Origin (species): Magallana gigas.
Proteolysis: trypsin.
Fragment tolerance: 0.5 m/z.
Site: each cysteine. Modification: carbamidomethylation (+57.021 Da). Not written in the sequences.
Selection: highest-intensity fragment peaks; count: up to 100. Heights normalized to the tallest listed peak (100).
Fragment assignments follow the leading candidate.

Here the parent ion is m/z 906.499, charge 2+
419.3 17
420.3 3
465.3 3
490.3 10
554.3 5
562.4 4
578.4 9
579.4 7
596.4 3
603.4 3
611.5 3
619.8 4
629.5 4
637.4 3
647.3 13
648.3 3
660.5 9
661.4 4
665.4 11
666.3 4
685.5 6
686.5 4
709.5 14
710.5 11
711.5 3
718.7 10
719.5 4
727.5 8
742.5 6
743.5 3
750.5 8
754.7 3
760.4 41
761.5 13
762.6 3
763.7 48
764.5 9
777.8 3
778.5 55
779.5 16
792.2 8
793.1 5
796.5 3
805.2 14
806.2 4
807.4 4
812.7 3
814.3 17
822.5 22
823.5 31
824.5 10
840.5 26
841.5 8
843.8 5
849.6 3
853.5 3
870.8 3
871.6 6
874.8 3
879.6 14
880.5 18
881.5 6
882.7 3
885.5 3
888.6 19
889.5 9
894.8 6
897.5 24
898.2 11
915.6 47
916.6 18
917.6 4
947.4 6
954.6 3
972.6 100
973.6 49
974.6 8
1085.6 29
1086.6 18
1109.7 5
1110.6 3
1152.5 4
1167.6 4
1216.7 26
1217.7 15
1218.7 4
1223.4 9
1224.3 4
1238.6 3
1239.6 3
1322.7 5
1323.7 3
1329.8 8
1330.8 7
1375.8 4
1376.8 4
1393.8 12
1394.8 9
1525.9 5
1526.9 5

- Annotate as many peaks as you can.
  y3 +PFR = 419.3, y4 +A = 490.3, y5 +L = 603.4, y6 +G = 660.5, y7 +T = 761.5, y9 +PG = 915.6, y10 +G = 972.6, y11 +I = 1085.6, y12 +M = 1216.7, y13 +I = 1329.8, y13²⁺ = 665.4, y15 +PV = 1525.9, y15²⁺ = 763.7, y16²⁺ +T = 814.3, b6 = 596.4, b7 +M = 727.5, b8 +I = 840.5, b12 = 1152.5, b14 +GL = 1322.7, b15 +A = 1393.8, y10-H2O = 954.6, b5-H2O = 465.3, b6-H2O = 578.4, b7-H2O = 709.5, b8-H2O = 822.5, b8-NH3 = 823.5, b9-H2O = 879.6, b9-NH3 = 880.5, b15-H2O = 1375.8, b15-NH3 = 1376.8, y3 M+1 = 420.3, y6 M+1 = 661.4, y7 M+1 = 762.6, b8-NH3 M+1 = 824.5, b8 M+1 = 841.5, b9-NH3 M+1 = 881.5, y9 M+1 = 916.6, y10 M+1 = 973.6, y11 M+1 = 1086.6, y12 M+1 = 1217.7, b14 M+1 = 1323.7, y13 M+1 = 1330.8, b15 M+1 = 1394.8, y15 M+1 = 1526.9

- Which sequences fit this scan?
  ANTPVIMIGPGTGLAPFR - 0.99

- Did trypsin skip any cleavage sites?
  No missed cleavages.

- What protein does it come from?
  NADPH--cytochrome P450 reductase (CGI_10004396, K1QHU4), residues 519 to 536; the same sequence is also encoded elsewhere (other genes: 1).